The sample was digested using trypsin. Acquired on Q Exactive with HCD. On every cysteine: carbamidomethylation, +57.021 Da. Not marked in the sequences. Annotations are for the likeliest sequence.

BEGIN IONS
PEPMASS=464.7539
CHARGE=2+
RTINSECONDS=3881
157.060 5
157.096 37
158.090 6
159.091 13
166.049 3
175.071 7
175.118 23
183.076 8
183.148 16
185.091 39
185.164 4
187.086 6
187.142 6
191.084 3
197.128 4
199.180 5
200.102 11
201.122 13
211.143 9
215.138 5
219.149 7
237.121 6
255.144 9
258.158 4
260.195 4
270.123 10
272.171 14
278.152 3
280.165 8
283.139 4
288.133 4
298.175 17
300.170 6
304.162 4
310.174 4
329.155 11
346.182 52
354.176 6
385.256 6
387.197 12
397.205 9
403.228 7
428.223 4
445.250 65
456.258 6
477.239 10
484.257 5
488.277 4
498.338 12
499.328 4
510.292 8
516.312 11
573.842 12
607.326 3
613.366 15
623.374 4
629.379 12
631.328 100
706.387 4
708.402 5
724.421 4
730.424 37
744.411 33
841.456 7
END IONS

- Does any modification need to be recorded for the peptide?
  No, nothing to report.

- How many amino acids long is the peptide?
  It has 9 residues.

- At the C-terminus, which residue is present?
  Arginine (R)

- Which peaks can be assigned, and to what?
  175.118	y1 +R
346.182	y4 +GGG
445.250	y5 +V
631.328	y6 +W
744.411	y7 +I
185.091	b2 +SP
298.175	b3 +I
484.257	b4 +W
158.090	y1-NH3
329.155	y4-NH3
428.223	y5-NH3
280.165	b3-H2O
157.096	a2
456.258	a4
183.148	internal-PI-CO
211.143	internal-PI
300.170	internal-IW
159.091	immonium W

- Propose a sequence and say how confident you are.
  SPIWVGGGR [0.99]

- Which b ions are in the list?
  b2, b3 and b4.